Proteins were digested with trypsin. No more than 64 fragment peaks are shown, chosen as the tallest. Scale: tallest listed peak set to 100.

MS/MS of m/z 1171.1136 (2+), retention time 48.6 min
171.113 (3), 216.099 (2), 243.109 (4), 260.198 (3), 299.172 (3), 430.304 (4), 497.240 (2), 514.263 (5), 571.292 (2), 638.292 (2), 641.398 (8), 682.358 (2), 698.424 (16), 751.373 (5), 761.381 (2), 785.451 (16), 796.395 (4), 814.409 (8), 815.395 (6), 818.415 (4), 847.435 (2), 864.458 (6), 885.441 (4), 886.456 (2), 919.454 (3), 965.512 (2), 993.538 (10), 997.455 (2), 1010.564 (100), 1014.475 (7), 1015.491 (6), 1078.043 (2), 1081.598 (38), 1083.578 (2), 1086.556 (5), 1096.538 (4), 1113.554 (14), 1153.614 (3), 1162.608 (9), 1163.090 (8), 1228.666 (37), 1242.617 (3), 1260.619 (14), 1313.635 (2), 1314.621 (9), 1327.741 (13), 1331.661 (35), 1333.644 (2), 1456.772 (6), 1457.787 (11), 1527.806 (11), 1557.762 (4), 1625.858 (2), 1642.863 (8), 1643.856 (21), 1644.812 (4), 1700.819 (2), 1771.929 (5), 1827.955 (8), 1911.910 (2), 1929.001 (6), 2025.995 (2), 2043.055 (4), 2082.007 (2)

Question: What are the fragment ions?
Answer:
y2 260.198
y4 430.304
y6 641.398
y7 698.424
y8 785.451
y10 1010.564
y11 1081.598
y12 1228.666
y13 1327.741
y14 1456.772
y15 1527.806
y16 1642.863
y18 1827.955
y19 1929.001
y20 2043.055
b2 171.113
b3 299.172
b5 514.263
b6 571.292
b8 814.409
b9 885.441
b10 1014.475
b11 1113.554
b12 1260.619
b13 1331.661
b17 1700.819
b19 1911.910
b21 2082.007
y10-NH3 993.538
y20-NH3 2025.995
b5-NH3 497.240
b7-NH3 682.358
b8-H2O 796.395
b10-NH3 997.455
b11-NH3 1096.538
b12-H2O 1242.617
b13-H2O 1313.635
b13-NH3 1314.621
p-NH3++ 1162.608
int NT 216.099
int QN 243.109
y14 isotope 1457.787

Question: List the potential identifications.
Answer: GLQNTGKDAEVFAPQSGPNGLIK (firm, 99%)

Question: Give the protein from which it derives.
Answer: Uricase (SMACR_02127, A0A8S8ZWE1), residues 280 to 302.

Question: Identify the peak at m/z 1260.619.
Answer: Peak m/z 1260.619 -> b12: the first 12 residues (GLQNTGKDAEVF), charge 1+.